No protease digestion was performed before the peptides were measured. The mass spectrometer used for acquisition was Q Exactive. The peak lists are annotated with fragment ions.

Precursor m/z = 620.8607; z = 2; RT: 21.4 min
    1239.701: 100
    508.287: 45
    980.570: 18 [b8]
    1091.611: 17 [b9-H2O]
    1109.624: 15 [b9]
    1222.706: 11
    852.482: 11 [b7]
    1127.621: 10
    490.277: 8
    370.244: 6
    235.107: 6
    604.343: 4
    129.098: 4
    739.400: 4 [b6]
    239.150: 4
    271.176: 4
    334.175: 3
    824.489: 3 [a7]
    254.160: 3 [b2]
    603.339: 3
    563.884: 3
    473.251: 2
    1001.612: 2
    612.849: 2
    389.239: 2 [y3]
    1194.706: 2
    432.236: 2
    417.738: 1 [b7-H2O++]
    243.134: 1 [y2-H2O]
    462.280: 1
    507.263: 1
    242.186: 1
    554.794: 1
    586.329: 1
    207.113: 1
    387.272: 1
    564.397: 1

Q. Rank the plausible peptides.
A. RPHYGKLKEI 98%

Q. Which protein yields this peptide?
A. 26S proteasome non-ATPase regulatory subunit 2 (PSMD2, Q13200), residues 100 to 109.

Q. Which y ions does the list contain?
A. y3.